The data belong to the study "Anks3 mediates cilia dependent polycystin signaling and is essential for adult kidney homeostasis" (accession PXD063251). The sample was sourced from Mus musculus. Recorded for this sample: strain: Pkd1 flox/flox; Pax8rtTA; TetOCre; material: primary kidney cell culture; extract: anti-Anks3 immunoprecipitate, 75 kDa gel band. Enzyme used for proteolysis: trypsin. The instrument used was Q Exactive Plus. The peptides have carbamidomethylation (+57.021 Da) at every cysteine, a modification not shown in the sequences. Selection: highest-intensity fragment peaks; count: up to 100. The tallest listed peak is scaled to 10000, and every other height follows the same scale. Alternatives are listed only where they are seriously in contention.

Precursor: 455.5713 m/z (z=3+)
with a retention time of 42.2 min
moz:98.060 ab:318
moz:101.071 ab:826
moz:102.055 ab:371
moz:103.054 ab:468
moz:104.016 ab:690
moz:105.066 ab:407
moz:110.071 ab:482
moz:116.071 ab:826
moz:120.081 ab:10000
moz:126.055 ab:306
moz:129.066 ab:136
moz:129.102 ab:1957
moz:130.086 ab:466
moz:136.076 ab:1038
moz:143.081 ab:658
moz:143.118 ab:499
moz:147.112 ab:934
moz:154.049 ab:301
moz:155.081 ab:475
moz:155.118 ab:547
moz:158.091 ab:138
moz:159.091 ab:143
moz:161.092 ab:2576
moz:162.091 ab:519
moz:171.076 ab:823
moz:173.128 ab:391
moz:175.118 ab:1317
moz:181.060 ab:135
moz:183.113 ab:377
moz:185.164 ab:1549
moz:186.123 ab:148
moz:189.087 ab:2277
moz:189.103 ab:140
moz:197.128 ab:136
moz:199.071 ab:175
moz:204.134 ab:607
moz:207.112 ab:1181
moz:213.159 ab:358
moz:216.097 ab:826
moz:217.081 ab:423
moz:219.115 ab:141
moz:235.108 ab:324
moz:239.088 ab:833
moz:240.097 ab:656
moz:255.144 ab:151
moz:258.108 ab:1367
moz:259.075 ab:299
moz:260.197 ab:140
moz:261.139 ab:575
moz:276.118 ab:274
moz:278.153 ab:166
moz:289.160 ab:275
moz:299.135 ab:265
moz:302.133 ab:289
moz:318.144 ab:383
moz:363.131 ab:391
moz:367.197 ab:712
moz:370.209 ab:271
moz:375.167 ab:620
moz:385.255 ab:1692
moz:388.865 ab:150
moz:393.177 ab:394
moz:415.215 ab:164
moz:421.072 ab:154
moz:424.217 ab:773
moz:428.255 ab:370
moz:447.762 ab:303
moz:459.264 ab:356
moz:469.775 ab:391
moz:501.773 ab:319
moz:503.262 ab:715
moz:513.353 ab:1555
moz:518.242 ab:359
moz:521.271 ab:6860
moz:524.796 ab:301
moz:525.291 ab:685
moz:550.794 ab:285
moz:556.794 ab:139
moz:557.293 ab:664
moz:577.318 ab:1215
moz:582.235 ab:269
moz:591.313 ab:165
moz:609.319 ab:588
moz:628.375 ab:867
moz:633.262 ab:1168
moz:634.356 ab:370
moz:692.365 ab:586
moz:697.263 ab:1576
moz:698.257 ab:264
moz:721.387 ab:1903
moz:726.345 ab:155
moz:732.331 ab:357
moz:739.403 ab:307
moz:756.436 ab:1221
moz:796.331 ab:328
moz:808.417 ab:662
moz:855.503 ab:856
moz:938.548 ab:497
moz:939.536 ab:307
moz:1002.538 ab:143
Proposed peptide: FSQM[Oxidation]VQDKPLR
Est. probability: 99%
Mods: oxidation on M4
Elemental formula: C59H97N17O18S
Theoretical neutral mass: 1363.6918 Da
Precursor mass error: +0.2 ppm
Explained intensity: 34%
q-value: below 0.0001
Protein's organism: Mus musculus
Peak identities: y1 = 175.118 | y3 = 385.255 | y4 = 513.353 | y5 = 628.375 | y6 = 756.436 | y7 = 855.503 | y7++ = 428.255 | y8 = 1002.538 | y8++ = 501.773 | y10++ = 609.319 | b2 = 235.108 | y1-NH3 = 158.091 | y6-NH3 = 739.403 | y6-NH3++ = 370.209 | y8-CH4SO++ = 469.775 | y9-H2O++ = 556.794 | y9-NH3++ = 557.293 | y10-CH4SO++ = 577.318 | a2 = 207.112 | int. SQM[Oxidation] = 363.131 | int. QM[Oxidation]V = 375.167 | imm Q = 101.071 | imm F = 120.081
Probable second peptide in the scan: TSSLPGYGK [z=2] - y1 = 147.112 | b2 = 189.087 | y2 = 204.134 | b3 = 276.118 | y3 = 367.197 | y4 = 424.217 | y5 = 521.271 | y6 = 634.356 | y7 = 721.387 | y8 = 808.417